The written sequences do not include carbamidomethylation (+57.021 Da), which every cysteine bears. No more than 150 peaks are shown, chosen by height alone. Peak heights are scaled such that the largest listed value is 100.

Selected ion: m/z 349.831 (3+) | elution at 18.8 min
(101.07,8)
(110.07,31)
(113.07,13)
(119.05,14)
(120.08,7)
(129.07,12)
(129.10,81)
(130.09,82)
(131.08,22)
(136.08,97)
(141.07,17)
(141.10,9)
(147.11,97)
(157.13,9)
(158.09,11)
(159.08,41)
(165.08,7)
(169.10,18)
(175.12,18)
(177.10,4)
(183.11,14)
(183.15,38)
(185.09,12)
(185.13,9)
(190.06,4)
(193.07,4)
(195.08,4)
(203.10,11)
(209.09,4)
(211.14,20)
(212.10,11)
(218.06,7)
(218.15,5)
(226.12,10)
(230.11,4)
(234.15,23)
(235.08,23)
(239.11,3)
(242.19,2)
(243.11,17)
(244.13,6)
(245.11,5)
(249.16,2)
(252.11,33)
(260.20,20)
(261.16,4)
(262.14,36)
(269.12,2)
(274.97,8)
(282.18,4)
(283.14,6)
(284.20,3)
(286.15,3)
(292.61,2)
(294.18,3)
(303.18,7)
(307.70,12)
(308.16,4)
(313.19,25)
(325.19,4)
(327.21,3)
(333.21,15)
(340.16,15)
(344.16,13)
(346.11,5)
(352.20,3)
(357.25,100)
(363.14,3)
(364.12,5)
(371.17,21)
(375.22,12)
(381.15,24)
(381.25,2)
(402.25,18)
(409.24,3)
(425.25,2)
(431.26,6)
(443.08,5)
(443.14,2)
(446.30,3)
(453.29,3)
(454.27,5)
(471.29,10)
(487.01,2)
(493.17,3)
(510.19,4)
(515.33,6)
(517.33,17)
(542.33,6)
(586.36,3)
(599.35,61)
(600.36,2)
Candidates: {"NHEEYLDK": "very high"}
Mods: none
Calculated monoisotopic mass: 1046.4669 Da
Share of listed intensity explained: 40%
Bond coverage: 6 of 7
Peaks accounted for:
110.07	H immonium
129.10	y1-H2O
130.09	y1-NH3
136.08	Y immonium
147.11	y1
235.08	b2-NH3
244.13	y2-H2O
245.11	y2-NH3
252.11	b2
262.14	y2
344.16	precursor-NH3^3
363.14	b3-H2O
364.12	b3-NH3
375.22	y3
381.15	b3
493.17	b4-NH3
510.19	b4
Likely interfering peptide: TGANPLK (2+, m/z 350.70): b2 159.08, b3 230.11, y2 260.20, y3 357.25, y4 471.29, y5 542.33, y6 599.35

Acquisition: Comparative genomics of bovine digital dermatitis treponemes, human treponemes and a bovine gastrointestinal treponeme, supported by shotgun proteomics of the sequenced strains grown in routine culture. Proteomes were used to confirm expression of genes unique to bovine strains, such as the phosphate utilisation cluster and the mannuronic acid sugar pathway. Sample conditions: material: cell pellet. Protein cleavage by trypsin. Instrument = Q Exactive.